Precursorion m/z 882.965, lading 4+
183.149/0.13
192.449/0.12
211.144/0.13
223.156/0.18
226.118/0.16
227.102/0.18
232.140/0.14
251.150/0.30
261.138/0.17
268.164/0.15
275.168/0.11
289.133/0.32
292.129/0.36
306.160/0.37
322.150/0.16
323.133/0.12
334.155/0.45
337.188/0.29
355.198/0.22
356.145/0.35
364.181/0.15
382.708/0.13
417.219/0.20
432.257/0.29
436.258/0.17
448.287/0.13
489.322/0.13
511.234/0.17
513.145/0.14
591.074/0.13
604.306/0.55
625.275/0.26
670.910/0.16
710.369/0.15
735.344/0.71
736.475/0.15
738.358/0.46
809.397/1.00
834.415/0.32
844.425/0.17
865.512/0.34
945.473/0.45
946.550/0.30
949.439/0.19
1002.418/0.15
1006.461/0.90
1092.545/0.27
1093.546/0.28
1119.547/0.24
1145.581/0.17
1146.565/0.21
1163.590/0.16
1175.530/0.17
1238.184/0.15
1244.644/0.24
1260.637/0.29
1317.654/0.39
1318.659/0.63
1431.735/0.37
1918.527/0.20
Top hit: KANPVLLEPIM[Oxidation]KVEVITPEEYLGDVMGDLSGR (90%)
Modifications: oxidation on M11; Calculated monoisotopic mass: 3527.8255 Da; Explained intensity: 28%; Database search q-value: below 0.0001; From protein: Elongation factor G (fusA-1, Q8KAG9); Residues: 603-634; Species: Chlorobaculum tepidum; Neutral mass: 3527.831 Da; Residues the ladder does not order: K1-L7, P9-T17, P18-Y21, G27-D28, L29-S30, G31-R32
Ion assignments:
y2 232.14
internal PEE 356.15
y4 432.26
y6 604.31
y7 735.34
b7 736.48
y8 834.42
b8 865.51
b17(2+) 946.55
y9 949.44
y10 1006.46
y11 1119.55

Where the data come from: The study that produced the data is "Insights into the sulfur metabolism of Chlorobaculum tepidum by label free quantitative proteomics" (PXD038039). The specimen is from Chlorobaculum tepidum TLS. Conditions of this sample: material: whole cell lysate; time: 40 hours post incubation. Enzyme: trypsin. Peptide fragmentation: HCD.